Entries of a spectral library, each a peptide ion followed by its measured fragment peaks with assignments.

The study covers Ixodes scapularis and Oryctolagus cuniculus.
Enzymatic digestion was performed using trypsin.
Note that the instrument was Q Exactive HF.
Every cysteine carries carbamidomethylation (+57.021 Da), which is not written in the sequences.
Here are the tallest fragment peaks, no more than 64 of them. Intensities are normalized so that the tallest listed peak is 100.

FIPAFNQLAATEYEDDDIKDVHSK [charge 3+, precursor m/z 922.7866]
233.1667 100 a2
234.1464 23 y2
240.1725 15
243.1113 18 internal NQ
261.1614 20 b2
316.1683 31 internal PAF
326.2464 12
371.2061 35 y3
390.1787 16 internal FNQ
413.7462 14 y7(2+)
414.2399 12
430.2118 30 internal PAFN
439.3309 29
470.2757 51 y4
541.2434 26
558.2729 33 internal PAFNQ
585.3044 40 y5
586.2978 15
628.3925 15
654.3310 22
671.3587 25 internal PAFNQL
713.4010 30 y6
725.3682 18
732.3416 18 y12(2+)
742.3925 20
743.4079 16
813.4374 17
826.4907 26 y7
830.3980 20
836.0712 62 y22(3+)
847.3874 20 y14(2+)
882.9058 19 y15(2+)
909.4175 12 y16-H2O(2+)
914.4799 13 b8-NH3
918.4282 44 y16(2+)
924.4443 22
941.5095 19 y8
959.4852 17
974.9691 30 y17(2+)
988.4227 12
1015.0087 15
1030.4857 18 y18-NH3(2+)
1039.4962 13
1043.5103 14
1056.5433 22 y9
1096.0208 16 y19(2+)
1110.5879 16
1111.5858 19
1169.6215 83
1170.0389 21
1171.5885 45
1252.6694 13
1253.6232 31
1254.1021 38
1300.6129 27 y11
1316.6699 12
1317.6727 16
1463.6793 25 y12
1593.7142 12
1693.7788 16 y14
1722.7815 13
1723.8062 12
1764.7985 13 y15
1835.8582 15 y16
Reliability: 99%

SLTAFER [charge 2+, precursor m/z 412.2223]
61.0405 2
70.0661 3
72.0818 4
74.0609 3 T immonium
84.0452 2 E-H2O immonium
84.0816 2
86.0973 16 L/I immonium
87.0560 3
101.0723 1
104.0715 7
110.0722 2
111.0447 2
120.0818 4 F immonium
122.0821 100
128.0829 1
129.0557 1
129.1030 2
136.0768 3
145.0985 2
173.1297 34 a2
175.1209 3 y1
201.1249 7 b2
253.1208 2
281.1093 2
301.1433 2
317.0816 2
353.3054 2
357.2215 2
451.2334 3 y3
522.2707 3 y4
623.3222 3 y5
Reliability: 95%